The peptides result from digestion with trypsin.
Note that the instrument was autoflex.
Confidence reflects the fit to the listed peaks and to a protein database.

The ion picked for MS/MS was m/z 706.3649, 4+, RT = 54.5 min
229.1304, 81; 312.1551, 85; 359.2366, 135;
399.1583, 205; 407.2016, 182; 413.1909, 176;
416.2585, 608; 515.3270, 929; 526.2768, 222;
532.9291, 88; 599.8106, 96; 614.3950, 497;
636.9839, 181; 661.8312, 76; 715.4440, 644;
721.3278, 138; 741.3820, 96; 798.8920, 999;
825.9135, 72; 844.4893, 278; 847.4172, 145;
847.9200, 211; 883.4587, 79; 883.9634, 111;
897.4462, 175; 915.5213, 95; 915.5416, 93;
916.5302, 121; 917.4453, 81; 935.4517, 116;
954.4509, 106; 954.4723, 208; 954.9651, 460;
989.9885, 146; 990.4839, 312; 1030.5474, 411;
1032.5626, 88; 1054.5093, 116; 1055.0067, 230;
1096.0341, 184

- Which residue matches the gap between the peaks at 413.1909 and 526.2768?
  The peaks are 113.0859 apart, matching leucine or isoleucine (L/I) with residue mass 113.0841.

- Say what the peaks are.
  {"359.2366": "y3", "416.2585": "y4", "515.3270": "y5", "614.3950": "y6", "715.4440": "y7", "844.4893": "y8", "915.5213": "y9", "1030.5474": "y10", "413.1909": "b3", "526.2768": "b4", "599.8106": "b10(2+)", "741.3820": "b12(2+)", "798.8920": "b13(2+)", "532.9291": "b13(3+)", "847.4172": "b14(2+)", "954.4723": "b16(2+)", "989.9885": "b17(2+)", "1054.5093": "b18(2+)", "883.4587": "b24(3+)", "229.1304": "y2-NH3", "1096.0341": "b19-H2O(2+)", "312.1551": "int(DPV)", "721.3278": "int(PPQPWD)", "847.9200": "b14(2+) iso1", "990.4839": "b17(2+) iso1", "1055.0067": "b18(2+) iso1"}

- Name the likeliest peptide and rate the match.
  FQHLHGRPPQPWDPVDAETVVGLAR
How sure: 0.99